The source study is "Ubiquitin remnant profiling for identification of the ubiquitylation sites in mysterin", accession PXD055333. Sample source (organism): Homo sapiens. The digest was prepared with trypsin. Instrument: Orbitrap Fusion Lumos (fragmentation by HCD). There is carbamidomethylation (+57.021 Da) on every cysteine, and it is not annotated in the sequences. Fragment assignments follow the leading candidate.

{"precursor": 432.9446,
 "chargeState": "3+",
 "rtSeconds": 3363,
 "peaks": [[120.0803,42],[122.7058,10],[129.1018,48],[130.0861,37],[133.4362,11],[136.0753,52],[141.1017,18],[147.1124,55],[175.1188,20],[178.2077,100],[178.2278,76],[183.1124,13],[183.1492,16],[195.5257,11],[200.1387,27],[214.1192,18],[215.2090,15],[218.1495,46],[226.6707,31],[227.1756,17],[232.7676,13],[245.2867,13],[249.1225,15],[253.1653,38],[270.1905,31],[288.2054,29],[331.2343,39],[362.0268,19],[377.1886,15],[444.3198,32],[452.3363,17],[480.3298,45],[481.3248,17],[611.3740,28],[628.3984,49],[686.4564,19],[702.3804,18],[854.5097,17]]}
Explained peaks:
| m/z | ion |
|---|---|
| 147.1124 | y1 +K |
| 218.1495 | y2 +A |
| 331.2343 | y3 +L |
| 444.3198 | y4 +I |
| 686.4564 | y5 +K[GG] |
| 270.1905 | b2 +LR |
| 480.3298 | b4 +PL |
| 611.3740 | b5 +M |
| 129.1018 | y1-H2O |
| 130.0861 | y1-NH3 |
| 200.1387 | y2-H2O |
| 253.1653 | b2-NH3 |
| 175.1188 | b3-H2O++ |
| 452.3363 | a4 |
First choice: LRPLMK[GG]ILAK
ID confidence: very strong
PTMs: a diglycine remnant of ubiquitin on K6 | Monoisotopic mass: 1295.8111 Da | Mass error: +0.6 ppm | Bond coverage: 7 of 9 | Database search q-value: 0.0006 | Source protein: ATP-dependent 6-phosphofructokinase, platelet type (PFKP, Q01813) | Protein positions: 754-763 | Order not shown by the fragments: L1-R2, P3-L4